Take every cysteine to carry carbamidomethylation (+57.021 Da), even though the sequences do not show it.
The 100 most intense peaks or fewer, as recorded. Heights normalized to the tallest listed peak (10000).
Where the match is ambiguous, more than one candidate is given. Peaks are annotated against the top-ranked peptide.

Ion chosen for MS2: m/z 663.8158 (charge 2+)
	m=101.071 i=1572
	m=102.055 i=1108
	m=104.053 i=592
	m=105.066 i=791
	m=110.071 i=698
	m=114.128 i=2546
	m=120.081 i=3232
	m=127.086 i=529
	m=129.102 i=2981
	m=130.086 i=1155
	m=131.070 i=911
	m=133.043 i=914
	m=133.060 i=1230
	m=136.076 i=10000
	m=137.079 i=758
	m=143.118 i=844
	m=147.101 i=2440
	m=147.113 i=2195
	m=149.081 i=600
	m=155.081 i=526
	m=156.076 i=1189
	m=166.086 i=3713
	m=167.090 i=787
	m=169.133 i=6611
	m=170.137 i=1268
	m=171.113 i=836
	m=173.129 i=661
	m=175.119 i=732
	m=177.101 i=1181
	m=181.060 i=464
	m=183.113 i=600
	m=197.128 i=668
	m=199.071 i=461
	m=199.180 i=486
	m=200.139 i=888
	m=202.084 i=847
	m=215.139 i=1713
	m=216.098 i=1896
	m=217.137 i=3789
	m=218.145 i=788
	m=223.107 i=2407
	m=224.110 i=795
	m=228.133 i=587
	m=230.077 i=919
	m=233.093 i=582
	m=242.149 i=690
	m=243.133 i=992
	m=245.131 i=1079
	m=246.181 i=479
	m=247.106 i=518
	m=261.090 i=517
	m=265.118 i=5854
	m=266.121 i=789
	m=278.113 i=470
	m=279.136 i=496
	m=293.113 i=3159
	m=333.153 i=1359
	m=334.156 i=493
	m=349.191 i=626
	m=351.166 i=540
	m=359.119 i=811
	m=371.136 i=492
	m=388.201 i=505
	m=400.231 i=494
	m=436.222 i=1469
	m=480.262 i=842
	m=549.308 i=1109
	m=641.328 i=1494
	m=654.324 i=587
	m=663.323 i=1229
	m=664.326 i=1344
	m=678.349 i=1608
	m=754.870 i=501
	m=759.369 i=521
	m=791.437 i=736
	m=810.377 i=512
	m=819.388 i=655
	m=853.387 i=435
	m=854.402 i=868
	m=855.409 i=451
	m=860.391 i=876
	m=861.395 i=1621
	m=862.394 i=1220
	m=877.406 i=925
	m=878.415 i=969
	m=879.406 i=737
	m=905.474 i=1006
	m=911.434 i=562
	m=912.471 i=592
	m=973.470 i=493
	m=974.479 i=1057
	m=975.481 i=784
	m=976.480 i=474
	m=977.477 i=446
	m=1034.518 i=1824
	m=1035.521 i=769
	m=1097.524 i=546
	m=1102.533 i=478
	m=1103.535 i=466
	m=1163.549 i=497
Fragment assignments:
147.11  y1 +K
349.19  y3 +MA
436.22  y4 +S
549.31  y5 +L
678.35  y6 +E
791.44  y7 +L
905.47  y8 +N
1034.52  y9 +E
1163.55  y10 +E
293.11  b2 +YE
129.10  y1-H2O
130.09  y1-NH3
200.14  y2-H2O
265.12  a2
102.06  immonium E
104.05  immonium M
136.08  immonium Y
137.08  immonium Y isotope
266.12  a2 isotope
1035.52  y9 isotope
Candidate: YEENLELSMAK
Reliability: 99%
Other possibilities: none in contention
Calculated mass: 1325.6173 Da
Share of listed intensity explained: 32%
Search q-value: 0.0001
Order not fixed by the main ion series: M9-A10

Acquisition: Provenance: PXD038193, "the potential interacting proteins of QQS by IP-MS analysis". Sample species: Arabidopsis thaliana. Sample conditions: material: anthers; time: flower stage 12-15; genotype: QQS overexpression (35S:QQS-GFP); extract: anti-GFP immunoprecipitation. The sample was digested using trypsin. Measured on LTQ (HCD).